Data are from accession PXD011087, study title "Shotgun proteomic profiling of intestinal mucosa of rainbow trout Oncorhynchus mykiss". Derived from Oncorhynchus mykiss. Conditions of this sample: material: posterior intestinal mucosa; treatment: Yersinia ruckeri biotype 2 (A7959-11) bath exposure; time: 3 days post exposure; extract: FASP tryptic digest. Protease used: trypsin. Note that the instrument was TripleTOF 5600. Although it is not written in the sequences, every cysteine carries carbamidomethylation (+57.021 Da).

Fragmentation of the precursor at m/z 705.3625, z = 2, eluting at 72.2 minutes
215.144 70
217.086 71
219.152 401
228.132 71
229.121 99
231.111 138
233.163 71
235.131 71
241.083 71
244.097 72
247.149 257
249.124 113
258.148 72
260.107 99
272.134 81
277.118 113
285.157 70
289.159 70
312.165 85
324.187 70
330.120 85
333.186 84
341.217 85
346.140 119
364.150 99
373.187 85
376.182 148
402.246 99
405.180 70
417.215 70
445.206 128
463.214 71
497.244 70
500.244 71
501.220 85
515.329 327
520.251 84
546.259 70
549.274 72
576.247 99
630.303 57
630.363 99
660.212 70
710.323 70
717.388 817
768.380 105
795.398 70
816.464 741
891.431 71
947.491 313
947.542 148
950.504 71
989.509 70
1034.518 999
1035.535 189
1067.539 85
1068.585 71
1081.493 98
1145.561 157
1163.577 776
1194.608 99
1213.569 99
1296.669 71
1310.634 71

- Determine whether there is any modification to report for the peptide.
  None.

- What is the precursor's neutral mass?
  From (m/z − 1.00728) × 2 we get 1408.710 Da.

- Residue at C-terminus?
  R, that is, arginine.

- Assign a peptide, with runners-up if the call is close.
  VFESMVSDLLNR
Est. probability: 0.99

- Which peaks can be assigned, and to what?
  {"y2": 289.16, "y3": 402.25, "y4": 515.33, "y5": 630.36, "y6": 717.39, "y7": 816.46, "y8": 947.49, "y9": 1034.52, "y10": 1163.58, "y11": 1310.63, "b2": 247.15, "b3": 376.18, "b4": 463.21, "y2-NH3": 272.13, "y10-H2O": 1145.56, "b4-H2O": 445.21, "b5-H2O": 576.25, "a2": 219.15, "internal LN": 228.13, "internal FE-CO": 249.12, "internal FE": 277.12, "internal LLN": 341.22, "internal FES-H2O": 346.14, "internal FES": 364.15, "internal SMVS": 405.18}

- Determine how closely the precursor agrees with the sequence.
  The calculated m/z equals 705.3583; accordingly, the error equals +6.0 ppm.

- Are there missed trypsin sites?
  None were missed.

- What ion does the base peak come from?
  The signal at m/z 1034.518 corresponds to y9, namely the last 9 residues (SMVSDLLNR), charge 1+.